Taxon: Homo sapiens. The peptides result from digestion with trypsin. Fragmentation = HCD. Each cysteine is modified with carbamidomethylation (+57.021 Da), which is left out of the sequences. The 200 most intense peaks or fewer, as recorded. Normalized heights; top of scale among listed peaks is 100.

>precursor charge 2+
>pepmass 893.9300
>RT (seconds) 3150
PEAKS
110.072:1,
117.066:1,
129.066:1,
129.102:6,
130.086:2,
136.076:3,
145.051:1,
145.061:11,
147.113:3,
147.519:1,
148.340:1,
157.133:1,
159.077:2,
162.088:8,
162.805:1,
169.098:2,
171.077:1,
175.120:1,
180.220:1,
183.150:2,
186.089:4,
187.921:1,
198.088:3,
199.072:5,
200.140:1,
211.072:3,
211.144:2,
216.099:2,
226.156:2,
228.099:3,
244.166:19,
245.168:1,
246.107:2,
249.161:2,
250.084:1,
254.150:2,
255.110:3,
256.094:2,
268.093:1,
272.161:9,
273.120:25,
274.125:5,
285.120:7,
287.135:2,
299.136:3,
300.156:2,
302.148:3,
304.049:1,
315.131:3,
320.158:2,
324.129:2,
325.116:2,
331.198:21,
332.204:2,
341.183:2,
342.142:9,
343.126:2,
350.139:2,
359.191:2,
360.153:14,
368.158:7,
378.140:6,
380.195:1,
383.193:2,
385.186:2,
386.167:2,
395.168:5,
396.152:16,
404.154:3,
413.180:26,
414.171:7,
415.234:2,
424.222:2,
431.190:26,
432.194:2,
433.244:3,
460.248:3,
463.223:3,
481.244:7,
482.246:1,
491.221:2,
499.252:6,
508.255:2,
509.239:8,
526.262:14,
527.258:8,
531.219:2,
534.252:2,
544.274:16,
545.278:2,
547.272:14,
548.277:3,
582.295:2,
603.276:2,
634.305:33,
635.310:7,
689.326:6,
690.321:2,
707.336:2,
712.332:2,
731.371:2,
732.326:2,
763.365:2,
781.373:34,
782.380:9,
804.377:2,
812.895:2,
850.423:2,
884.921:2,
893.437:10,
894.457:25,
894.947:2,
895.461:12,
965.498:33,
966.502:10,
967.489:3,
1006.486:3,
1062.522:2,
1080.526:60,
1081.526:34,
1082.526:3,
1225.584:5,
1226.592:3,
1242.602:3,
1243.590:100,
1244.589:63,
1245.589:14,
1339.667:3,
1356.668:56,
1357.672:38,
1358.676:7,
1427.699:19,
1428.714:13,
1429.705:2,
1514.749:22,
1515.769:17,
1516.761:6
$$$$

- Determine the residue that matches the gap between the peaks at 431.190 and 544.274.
  The match is leucine or isoleucine (L/I): gap 113.084, residue mass 113.084.

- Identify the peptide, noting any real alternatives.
  SGQSALYDALFSSQ(deam)SPK, probability 99%

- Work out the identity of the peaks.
  a2 = 117.066, y1-H2O = 129.102, y1-NH3 = 130.086, immonium Y = 136.076, b2 = 145.061, y1 = 147.113, int(SA) = 159.077, int(GQ) = 186.089, int(QS-H2O) = 198.088, int(QS) = 216.099, y2-H2O = 226.156, y2 = 244.166, y2 isotope = 245.168, int(SAL-H2O) = 254.150, b3-H2O = 255.110, b3-NH3 = 256.094, int(SAL) = 272.161, b3 = 273.120, b3 isotope = 274.125, int(QSA) = 287.135, int(DAL) = 300.156, y3 = 331.198, y3 isotope = 332.204, b4-H2O = 342.142, b4-NH3 = 343.126, b4 = 360.153, b5-H2O = 413.180, b5 = 431.190, b5 isotope = 432.194, y4 = 460.248, int(ALYD) = 463.223, b6-H2O = 526.262, b6 = 544.274, b6 isotope = 545.278, y5 = 547.272, y5 isotope = 548.277, y6 = 634.305, y6 isotope = 635.310, b7-H2O = 689.326, b7 = 707.336, y7-H2O = 763.365, y7 = 781.373, y7 isotope = 782.380, y15-H2O++ = 812.895, y16++ = 850.423, prec-H2O++ = 884.921, y9 = 965.498, y9 isotope = 966.502, b10 = 1006.486, y10-H2O = 1062.522, y10 = 1080.526, y10 isotope = 1081.526, y10 2nd isotope = 1082.526, y11-H2O = 1225.584, y11-H2O isotope = 1226.592, y11 = 1243.590, y11 isotope = 1244.589, y11 2nd isotope = 1245.589, y12 = 1356.668, y12 isotope = 1357.672, y12 2nd isotope = 1358.676, y13 = 1427.699, y13 isotope = 1428.714, y13 2nd isotope = 1429.705, y14 = 1514.749

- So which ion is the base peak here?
  m/z 1243.590 is identified as y11, representing the last 11 residues (YDALFSSQSPK), charge 1+.

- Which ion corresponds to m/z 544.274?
  The peak at m/z 544.274 is b6: the first 6 residues (SGQSAL), charge 1+.